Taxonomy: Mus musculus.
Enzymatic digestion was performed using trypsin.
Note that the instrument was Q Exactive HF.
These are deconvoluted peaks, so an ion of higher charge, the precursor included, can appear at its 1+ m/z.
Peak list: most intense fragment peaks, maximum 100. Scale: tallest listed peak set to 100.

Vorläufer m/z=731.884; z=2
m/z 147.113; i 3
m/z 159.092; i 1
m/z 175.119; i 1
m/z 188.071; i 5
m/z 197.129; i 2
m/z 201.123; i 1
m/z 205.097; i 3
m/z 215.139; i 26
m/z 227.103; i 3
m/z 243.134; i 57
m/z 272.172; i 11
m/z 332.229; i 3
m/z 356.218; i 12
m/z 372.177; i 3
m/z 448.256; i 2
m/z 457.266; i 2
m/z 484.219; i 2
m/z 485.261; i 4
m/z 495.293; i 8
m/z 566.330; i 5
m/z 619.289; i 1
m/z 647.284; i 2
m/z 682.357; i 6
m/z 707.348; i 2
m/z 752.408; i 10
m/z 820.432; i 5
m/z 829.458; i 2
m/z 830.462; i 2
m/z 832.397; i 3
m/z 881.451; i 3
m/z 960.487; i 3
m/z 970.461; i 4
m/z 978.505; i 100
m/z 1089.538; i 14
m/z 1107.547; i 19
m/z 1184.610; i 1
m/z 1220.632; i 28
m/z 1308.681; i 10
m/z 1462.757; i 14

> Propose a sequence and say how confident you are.
LEIEPEWAYGKK 99%

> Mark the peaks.
978.505 [y8], 243.134 [b2], 1220.632 [y10], 215.139 [a2], 1107.547 [y9], 1462.757 [parent], 1089.538 [y9-H2O], 356.218 [b3], 752.408 [y6], 495.293 [y4], 566.330 [y5], 485.261 [b4], 881.451 [y7], 227.103 [EP internal], 372.177 [EIE internal], 332.229 [y3], 960.487 [y8-H2O], 147.113 [y1], 484.219 [PEWA internal], 457.266 [a4], 647.284 [PEWAY internal], 159.092 [W immonium]

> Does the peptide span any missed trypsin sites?
1, after K11.